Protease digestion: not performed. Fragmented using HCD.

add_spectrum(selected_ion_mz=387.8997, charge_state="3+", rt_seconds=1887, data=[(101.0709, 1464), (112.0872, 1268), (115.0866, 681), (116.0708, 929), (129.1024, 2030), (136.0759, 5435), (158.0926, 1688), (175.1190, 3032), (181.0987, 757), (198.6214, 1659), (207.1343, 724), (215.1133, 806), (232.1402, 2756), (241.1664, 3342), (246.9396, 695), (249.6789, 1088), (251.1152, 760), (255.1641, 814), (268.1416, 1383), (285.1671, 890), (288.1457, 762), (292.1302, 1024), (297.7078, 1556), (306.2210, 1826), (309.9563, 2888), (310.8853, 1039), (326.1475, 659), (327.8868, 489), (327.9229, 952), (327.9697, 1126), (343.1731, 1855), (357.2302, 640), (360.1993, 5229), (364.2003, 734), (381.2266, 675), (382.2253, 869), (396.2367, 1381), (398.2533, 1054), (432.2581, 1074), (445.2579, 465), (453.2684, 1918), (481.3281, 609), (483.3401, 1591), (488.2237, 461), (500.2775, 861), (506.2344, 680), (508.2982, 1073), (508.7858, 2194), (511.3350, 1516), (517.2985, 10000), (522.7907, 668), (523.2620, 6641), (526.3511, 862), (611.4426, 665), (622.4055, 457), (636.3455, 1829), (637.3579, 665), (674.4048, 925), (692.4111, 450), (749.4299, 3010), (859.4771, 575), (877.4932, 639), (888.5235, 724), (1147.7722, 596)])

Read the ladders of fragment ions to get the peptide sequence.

The 3+ precursor at m/z 387.8997 corresponds to a neutral mass of 1160.677 Da.

In the y series, reading runs from the C-terminus and begins at water plus a proton (19.018):
y1 175.1190: +156.1012 = R
y2 232.1402: +57.0212 = G
y3 360.1993: +128.0591 = Q
y4 523.2620: +163.0627 = Y
y5 636.3455: +113.0835 = L/I
y6 749.4299: +113.0844 = L/I
MH+ minus the last y ion: 412.25 = a gap, left open

What the steps support is [gap 412.25]LLYQGR; they leave the rest open. Each L may be isoleucine.

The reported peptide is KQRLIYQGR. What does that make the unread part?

- KQR: calculated 412.255, observed 412.25
Total: 1160.678 Da calculated, 1160.677 Da from the precursor.

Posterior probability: 99%
Ions assigned:
- 101.0709: imm. Q
- 112.0872: imm. R-NH3
- 136.0759: imm. Y
- 158.0926: y_1-NH3+
- 175.1190: y_1+
- 198.6214: b_3-NH3++
- 207.1343: b_3++
- 215.1133: y_2-NH3+
- 232.1402: y_2+
- 255.1641: b_4-NH3++
- 285.1671: int. QR
- 292.1302: int. YQ
- 343.1731: y_3-NH3+
- 360.1993: y_3+
- 382.2253: parent-NH3+++
- 396.2367: b_3-NH3+
- 398.2533: int. QRL
- 453.2684: y_7++
- 506.2344: y_4-NH3+
- 508.7858: y_8-NH3++
- 511.3350: int. QRLI
- 517.2985: y_8++
- 523.2620: y_4+
- 526.3511: b_4+
- 622.4055: b_5-NH3+
- 636.3455: y_5+
- 749.4299: y_6+